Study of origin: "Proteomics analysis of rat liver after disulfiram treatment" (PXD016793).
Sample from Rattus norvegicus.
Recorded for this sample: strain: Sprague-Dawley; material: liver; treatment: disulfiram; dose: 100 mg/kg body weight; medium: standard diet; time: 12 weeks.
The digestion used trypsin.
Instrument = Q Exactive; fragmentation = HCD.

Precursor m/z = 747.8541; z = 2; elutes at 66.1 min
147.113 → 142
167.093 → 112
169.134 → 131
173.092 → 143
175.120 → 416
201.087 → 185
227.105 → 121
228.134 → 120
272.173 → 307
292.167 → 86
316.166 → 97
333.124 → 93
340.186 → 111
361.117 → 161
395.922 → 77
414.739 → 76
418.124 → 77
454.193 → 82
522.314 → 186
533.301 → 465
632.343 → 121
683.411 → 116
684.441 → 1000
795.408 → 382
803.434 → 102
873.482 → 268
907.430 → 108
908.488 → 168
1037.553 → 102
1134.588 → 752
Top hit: AEC[Carbamidomethyl]PELSADLHPR
Confidence in the match: 99%
Modifications: carbamidomethylation on C3 | Formula: C62H99N19O22S | Calculated mass: 1493.6933 Da | Error: +0.2 ppm | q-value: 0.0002 | Protein: Alpha-tocopherol transfer protein (Ttpa, P41034) | Neutral mass: 1493.694 Da | Stretches of unproven order: A1-E2, S7-D9, L10-H11
Peak identities: 173.092: a_2; 175.120: y_1; 201.087: b_2; 227.105: internal-PE; 272.173: y_2; 333.124: a_3; 340.186: internal-PEL; 361.117: b_3; 522.314: y_4; 795.408: y_7; 908.488: y_8; 1037.553: y_9; 1134.588: y_10